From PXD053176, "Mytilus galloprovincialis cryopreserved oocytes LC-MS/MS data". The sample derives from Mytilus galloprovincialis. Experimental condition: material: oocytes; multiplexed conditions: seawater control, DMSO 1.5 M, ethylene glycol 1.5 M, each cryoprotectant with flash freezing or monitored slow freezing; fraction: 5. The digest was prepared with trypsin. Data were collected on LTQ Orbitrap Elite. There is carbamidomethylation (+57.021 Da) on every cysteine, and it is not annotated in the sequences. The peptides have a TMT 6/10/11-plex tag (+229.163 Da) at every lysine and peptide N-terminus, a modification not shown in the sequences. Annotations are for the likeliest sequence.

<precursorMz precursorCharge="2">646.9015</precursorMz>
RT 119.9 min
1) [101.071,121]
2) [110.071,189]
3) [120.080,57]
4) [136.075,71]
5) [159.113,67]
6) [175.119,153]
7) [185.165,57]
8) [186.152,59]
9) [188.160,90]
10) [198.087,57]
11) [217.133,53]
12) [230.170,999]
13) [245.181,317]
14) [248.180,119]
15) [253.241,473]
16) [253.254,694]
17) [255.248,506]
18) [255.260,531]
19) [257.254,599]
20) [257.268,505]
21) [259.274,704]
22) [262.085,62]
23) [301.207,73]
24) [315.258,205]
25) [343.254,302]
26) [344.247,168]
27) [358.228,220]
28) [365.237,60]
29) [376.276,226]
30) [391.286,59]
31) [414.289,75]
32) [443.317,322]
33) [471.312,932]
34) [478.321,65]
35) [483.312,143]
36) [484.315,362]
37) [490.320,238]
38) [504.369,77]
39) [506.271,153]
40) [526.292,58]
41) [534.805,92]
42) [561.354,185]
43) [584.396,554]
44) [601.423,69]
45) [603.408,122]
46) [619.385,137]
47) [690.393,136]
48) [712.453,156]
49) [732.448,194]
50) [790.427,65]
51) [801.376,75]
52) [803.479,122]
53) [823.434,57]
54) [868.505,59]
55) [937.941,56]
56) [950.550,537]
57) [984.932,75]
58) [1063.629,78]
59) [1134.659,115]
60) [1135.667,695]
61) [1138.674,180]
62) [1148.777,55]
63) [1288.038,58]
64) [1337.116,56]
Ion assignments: 120.080 = imm. F, 230.170 = intact tag, 315.258 = a1, 343.254 = b1, 376.276 = y1, 490.320 = b2, 561.354 = y3, 603.408 = b3, 690.393 = y4, 732.448 = b4, 803.479 = b5, 950.550 = y6
ID: LFIEANK
Chance of being right: 95%
Chemical formula: C55[13C]8H103N11[15N]2O15 | Calculated monoisotopic mass: 1291.7906 Da | Precursor mass error: -1.6 ppm | Share of listed intensity explained: 23% | Bonds covered: 6 of 6 | Species: Mytilus galloprovincialis | Precursor neutral mass: 1291.788 Da